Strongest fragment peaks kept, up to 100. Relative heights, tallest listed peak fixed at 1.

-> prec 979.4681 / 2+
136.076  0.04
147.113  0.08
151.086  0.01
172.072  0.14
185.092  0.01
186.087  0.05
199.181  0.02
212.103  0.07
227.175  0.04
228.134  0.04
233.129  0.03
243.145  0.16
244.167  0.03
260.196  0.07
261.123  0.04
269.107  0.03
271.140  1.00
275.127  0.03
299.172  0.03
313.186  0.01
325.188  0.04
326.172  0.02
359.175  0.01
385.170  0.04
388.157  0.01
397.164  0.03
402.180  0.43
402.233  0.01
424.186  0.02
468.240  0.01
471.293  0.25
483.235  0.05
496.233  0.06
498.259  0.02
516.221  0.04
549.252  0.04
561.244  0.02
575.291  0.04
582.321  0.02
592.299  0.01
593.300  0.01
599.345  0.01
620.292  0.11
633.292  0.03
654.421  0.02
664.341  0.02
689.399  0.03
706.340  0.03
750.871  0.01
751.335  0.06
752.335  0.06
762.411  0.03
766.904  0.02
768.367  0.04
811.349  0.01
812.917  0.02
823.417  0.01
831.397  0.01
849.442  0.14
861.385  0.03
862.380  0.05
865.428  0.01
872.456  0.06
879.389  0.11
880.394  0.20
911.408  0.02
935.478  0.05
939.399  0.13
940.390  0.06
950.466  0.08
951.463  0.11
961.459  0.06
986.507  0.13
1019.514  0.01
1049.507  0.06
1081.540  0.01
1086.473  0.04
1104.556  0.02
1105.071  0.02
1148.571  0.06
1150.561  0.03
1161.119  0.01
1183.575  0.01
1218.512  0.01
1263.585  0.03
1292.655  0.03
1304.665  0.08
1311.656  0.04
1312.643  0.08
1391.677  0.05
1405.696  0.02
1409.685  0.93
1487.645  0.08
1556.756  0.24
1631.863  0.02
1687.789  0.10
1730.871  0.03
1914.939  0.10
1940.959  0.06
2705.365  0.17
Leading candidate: [Carbamyl]-GAVMFPYYHSYQPNLK
Confidence: 0.90
Mods: carbamylation on the N-terminus; Molecular formula: C92H128N22O24S; Monoisotopic mass: 1956.9193 Da; Precursor mass error: +1.2 ppm; Explained intensity: 60%; Bond coverage: 13 of 15; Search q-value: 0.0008; Protein's organism: Nematostella vectensis; Precursor neutral mass: 1956.922 Da; Residues the ladder does not order: G1-A2, P13-N14
Labelled peaks: 147.113 -> y1, 260.196 -> y2, 471.293 -> y4, 599.345 -> y5, 762.411 -> y6, 849.442 -> y7, 986.507 -> y8, 575.291 -> y9++, 1312.643 -> y10, 1409.685 -> y11, 1556.756 -> y12, 1687.789 -> y13, 172.072 -> b2, 271.140 -> b3, 402.180 -> b4, 549.252 -> b5, 1487.645 -> b12, 582.321 -> y5-NH3, 1391.677 -> y11-H2O, 243.145 -> a3, 212.103 -> int. PN, 228.134 -> int. NL, 233.129 -> int. PY-CO, 261.123 -> int. PY, 325.188 -> int. PNL, 424.186 -> int. PYY, 516.221 -> int. HSYQ, 561.244 -> int. PYYH, 136.076 -> Imm-Y

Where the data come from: Sample from Nematostella vectensis. Enzymatic digestion was performed using trypsin. The data come from Q Exactive. These are deconvoluted peaks, so an ion of higher charge, the precursor included, can appear at its 1+ m/z.